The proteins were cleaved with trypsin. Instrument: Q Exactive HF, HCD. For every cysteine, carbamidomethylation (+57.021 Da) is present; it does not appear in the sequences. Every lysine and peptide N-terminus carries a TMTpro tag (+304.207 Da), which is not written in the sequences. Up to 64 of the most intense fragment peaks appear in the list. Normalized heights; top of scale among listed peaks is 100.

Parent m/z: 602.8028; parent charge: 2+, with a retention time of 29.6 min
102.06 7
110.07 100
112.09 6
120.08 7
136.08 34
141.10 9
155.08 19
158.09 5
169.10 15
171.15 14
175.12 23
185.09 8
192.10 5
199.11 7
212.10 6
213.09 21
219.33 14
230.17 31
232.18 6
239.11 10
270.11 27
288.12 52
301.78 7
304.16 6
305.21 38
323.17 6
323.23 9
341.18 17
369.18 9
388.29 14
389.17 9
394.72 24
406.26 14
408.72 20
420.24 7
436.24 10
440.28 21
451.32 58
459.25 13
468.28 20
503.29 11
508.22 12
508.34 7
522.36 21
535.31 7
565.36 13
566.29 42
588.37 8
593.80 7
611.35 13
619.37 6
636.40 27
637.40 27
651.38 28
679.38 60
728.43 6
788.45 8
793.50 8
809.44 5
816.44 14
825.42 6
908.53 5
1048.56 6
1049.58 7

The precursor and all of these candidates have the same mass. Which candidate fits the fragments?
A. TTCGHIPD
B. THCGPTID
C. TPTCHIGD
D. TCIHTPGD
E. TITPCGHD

D fits best.

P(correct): 95%
Fragment matches: immonium H 110.07; y3-H2O 270.11; y3 288.12; cleaved tag 305.21; y4 389.17; b1 406.26; b4 2+ 408.72; b5 2+ 459.25; y5-H2O 508.22; b2 566.29; precursor-H2O 2+ 593.80; a3 651.38; b3 679.38; b4 816.44